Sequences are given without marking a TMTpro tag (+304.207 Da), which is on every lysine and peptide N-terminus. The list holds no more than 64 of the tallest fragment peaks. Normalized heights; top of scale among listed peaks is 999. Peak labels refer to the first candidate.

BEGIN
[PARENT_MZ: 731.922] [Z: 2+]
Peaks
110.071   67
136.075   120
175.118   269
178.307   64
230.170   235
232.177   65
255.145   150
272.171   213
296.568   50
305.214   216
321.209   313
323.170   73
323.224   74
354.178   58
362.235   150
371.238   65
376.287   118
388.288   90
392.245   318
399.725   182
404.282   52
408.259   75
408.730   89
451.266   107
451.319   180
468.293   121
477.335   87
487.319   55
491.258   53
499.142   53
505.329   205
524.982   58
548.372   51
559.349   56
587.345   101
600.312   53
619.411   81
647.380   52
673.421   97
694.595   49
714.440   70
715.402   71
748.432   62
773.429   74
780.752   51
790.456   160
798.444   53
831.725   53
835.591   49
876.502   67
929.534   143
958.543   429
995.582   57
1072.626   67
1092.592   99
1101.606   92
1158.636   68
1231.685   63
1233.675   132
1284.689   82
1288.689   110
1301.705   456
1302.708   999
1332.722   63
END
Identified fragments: imm(Y) at 136.075; y1 at 175.118; y2-NH3 at 255.145; y2 at 272.171; tag ion at 305.214; PQQ internal at 354.178; b1 at 362.235; y3 at 371.238; a3 at 559.349; b3 at 587.345; y5 at 647.380; b4 at 715.402; y6 at 748.432; b5-H2O at 798.444; b6 at 929.534; b7 at 1092.592; y9 at 1101.606
Leading candidate: GPQQTLYVPR, very high
PTMs: only the fixed ones | Molecular formula: C60[13C]7H108N16[15N]2O18 | Theoretical neutral mass: 1461.8265 Da | Matched intensity: 24% | Backbone bonds with an ion: 8 of 9 | Protein: Beta-galactosidase-1-like protein (Glb1l, Q8VC60) | Taxon: Mus musculus | Neutral mass: 1461.829 Da

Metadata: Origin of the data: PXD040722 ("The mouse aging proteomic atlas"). Biological source: Mus musculus. Sample details: strain: C57BL/6J; genotype: wild type; mixed in run: ages 6, 15, 24 and 30 months. enzyme=trypsin. MS instrument: Orbitrap Fusion Lumos.